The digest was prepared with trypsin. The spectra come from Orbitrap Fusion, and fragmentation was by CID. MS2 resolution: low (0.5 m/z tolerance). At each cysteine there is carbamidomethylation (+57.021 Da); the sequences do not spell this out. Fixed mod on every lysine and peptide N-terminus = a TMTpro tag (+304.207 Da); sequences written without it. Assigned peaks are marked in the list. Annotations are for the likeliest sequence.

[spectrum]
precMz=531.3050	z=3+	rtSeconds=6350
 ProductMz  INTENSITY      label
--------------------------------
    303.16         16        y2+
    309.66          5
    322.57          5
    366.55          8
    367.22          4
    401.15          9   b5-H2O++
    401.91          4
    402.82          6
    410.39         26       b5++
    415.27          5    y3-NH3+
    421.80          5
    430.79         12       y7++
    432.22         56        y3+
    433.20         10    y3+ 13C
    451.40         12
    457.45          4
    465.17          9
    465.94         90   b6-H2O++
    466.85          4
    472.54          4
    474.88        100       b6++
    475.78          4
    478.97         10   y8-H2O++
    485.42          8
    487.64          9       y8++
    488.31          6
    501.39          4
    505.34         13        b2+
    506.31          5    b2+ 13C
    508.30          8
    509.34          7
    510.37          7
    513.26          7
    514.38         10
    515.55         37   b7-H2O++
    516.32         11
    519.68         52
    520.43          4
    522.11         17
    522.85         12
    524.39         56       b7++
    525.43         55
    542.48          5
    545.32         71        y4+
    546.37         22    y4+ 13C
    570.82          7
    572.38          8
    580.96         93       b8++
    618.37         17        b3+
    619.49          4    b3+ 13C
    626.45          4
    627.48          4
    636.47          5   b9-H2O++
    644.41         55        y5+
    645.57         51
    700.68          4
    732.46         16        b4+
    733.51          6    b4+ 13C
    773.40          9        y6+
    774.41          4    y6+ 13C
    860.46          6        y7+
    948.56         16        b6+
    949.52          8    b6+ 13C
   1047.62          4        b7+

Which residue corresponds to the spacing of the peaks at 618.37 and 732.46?
The residue matching the gap of 114.09 is asparagine (N), residue mass 114.04.

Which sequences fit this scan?
TVLNSEVLEQR
Confidence: firm
Other possibilities: none

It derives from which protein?
Shootin-1 (SHTN1, A0MZ66), residues 187 to 197.

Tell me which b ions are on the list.
b2, b3, b4, b5, b6, b7 and b8.